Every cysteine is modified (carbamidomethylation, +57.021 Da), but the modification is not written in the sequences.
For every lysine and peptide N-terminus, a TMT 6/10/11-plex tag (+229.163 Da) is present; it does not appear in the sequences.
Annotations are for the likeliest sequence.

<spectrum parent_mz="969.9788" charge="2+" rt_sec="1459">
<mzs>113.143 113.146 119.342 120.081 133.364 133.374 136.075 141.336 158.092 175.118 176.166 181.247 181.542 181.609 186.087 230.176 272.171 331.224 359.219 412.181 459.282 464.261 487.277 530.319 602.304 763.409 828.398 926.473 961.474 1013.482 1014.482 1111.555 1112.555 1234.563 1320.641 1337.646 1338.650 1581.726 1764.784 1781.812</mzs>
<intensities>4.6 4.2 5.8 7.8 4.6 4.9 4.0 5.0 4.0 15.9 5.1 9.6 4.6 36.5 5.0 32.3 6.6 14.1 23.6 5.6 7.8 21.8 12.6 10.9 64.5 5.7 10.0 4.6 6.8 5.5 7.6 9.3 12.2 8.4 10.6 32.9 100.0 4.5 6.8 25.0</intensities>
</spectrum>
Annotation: 175.118 is y1 | 464.261 is y4 | 763.409 is y7 | 926.473 is y8 | 1111.555 is y10 | 1337.646 is y12 | 359.219 is b1 | 487.277 is b2 | 602.304 is b3 | 828.398 is b5 | 1013.482 is b7 | 158.092 is y1-NH3 | 1320.641 is y12-NH3 | 331.224 is a1 | 459.282 is a2 | 961.474 is prec-NH3++ | 186.087 is internal GQ | 412.181 is internal PEGQ | 120.081 is F immonium | 136.075 is Y immonium | 1112.555 is y10 13C
Rank 1: EQDPEGQYGLEAAFR (99%)
Modified residues: only the fixed ones | Chemical formula: C82[13C]4H128N21[15N]O29 | Intensity explained: 50% | Cleavages seen: 8 of 14 | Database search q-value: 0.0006 | From protein: DNA-directed RNA polymerase subunit beta (rpoB, P0A8V4) | Location: 40-54 | Organism: Escherichia coli | Measured neutral mass: 1937.943 Da

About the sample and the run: Sample species: Escherichia coli. DH5-alpha E. coli grown in LB, lysed, trypsin-digested, TMT-labelled and multiplexed with varying carrier proteome and BSA; analysed on Orbitrap Fusion by data-dependent MS2 or SPS-MS3 with real-time search. Conditions of this sample: strain: DH5-alpha; material: cell lysate digest; medium: LB broth. Enzyme: trypsin. Acquisition details: instrument Orbitrap Fusion, fragmentation HCD.